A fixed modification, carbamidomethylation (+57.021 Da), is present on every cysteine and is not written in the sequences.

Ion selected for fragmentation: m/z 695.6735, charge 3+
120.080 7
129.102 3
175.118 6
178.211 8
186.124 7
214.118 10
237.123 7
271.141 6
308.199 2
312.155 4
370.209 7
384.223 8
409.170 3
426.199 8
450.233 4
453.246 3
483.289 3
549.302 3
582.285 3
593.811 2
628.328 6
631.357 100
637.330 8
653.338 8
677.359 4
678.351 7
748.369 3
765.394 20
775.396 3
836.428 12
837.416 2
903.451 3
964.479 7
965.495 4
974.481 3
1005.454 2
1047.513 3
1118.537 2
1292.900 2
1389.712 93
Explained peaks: 175.118: y1+ +R, 637.330: y5+, 765.394: y6+ +Q, 836.428: y7+ +A, 964.479: y8+ +Q, 628.328: b5+, 775.396: b6+ +F, 903.451: b7+ +Q, 974.481: b8+ +A, 748.369: y6-NH3+, 1047.513: y9-CH4SO+, 120.080: b2-H2O++
Best match: KQEELFQAM(ox)QAQYEVAR (confidence 99%)
Mods: oxidation on M9; Chemical formula: C90H141N25O30S; Calculated mass: 2083.9997 Da; Mass error: -0.5 ppm; Intensity explained: 21%; Cleavages seen: 9 of 16; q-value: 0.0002; Neutral mass: 2083.999 Da; Order taken from the database: K1-L5, Y13-A16

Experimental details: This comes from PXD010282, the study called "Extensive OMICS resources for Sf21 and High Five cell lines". Organisms in this study: Spodoptera frugiperda and Trichoplusia ni. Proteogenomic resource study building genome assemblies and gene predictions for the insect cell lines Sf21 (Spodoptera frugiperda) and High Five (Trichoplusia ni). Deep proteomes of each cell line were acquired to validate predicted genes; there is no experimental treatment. Experimental condition: strain: High Five; material: cells; extract: tryptic peptides, high pH reversed-phase prefractionated; method: MaxQuant Andromeda peak list, HCD FTMS. Proteins were proteolysed with trypsin. Processing: isotope clusters collapsed and converted to charge 1; other peaks left as measured.